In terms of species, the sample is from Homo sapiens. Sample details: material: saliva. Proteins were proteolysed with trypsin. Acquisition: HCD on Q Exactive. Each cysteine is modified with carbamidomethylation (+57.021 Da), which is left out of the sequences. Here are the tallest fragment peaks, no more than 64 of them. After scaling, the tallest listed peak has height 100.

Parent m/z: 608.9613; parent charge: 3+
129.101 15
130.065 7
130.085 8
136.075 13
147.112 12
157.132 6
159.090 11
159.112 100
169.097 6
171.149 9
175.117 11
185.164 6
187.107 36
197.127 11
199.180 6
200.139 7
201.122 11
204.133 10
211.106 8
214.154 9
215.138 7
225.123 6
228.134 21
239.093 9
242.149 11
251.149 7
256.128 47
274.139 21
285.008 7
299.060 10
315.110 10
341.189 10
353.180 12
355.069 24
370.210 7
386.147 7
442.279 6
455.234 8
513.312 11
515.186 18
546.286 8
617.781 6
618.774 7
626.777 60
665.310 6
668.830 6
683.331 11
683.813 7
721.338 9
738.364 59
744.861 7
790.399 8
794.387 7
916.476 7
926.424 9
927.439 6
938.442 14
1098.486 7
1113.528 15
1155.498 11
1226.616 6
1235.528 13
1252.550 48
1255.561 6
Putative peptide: SVSSVLPGCAEPWNHGK
Est. probability: 0.99
Modifications: only the fixed ones
Chemical formula: C79H121N23O25S
Monoisotopic mass: 1823.8625 Da
Bond coverage: 12 of 16
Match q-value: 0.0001
From protein: Immunoglobulin heavy constant alpha 1 (IGHA1, P01876)
Location: 184-200
Observed mass: 1823.862 Da
Cleavage: one end was not made by the enzyme
Stretches of unproven order: S1-V2, S4-V5, A10-E11, P12-W13
Ions assigned: 129.10 -> y1-H2O, 130.09 -> y1-NH3, 147.11 -> y1, 159.09 -> W immonium, 159.11 -> a2, 169.10 -> b2-H2O, 187.11 -> b2, 204.13 -> y2, 256.13 -> b3-H2O, 274.14 -> b3, 315.11 -> internal PGC, 341.19 -> y3, 386.15 -> internal PGCA, 455.23 -> y4, 515.19 -> internal PGCAE, 617.78 -> y11-H2O++, 626.78 -> y11++, 683.33 -> y12++, 721.34 -> y6-NH3, 738.36 -> y6, 938.44 -> y8, 1098.49 -> y9, 1155.50 -> y10, 1235.53 -> y11-NH3, 1252.55 -> y11